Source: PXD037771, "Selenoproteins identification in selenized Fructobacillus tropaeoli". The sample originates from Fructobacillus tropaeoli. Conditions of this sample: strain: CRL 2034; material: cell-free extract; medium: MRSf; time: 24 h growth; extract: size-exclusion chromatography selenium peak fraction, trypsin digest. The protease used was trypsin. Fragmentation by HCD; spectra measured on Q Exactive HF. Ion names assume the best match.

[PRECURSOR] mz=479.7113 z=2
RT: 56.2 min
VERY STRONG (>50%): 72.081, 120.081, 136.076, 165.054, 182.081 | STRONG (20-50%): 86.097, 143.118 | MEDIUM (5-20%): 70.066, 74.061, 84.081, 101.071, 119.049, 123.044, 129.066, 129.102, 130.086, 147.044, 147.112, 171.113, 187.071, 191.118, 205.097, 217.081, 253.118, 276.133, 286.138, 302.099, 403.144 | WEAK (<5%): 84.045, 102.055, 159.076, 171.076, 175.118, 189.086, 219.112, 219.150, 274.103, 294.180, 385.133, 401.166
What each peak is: 182.081 (y1); 253.118 (y2); 217.081 (b2); 274.103 (b3); 403.144 (b4); 385.133 (b4-18); 74.061 (a1); 189.086 (a2); 101.071 (GA-28 internal); 129.066 (GA internal); 159.076 (GE-28 internal); 187.071 (GE internal); 205.097 (FG internal); 276.133 (FGA internal); 286.138 (GEV internal); 302.099 (DGE internal); 401.166 (DGEV internal); 72.081 (imm(V)); 84.045 (imm(E-18)); 102.055 (imm(E)); 120.081 (imm(F)); 136.076 (imm(Y))
Peptide candidates: {"TDGEVFGAY": "almost certain, 98%"}
Mods: none
Calculated monoisotopic mass: 957.4080 Da
Precursor error: +0.1 ppm
Explained intensity: 63%
Cleavages seen: 5 of 8
Source protein: Elongation factor Ts (tsf, A0A3F3GZQ5)
Position in protein: 149-157
Peptide ends: one end was not made by the enzyme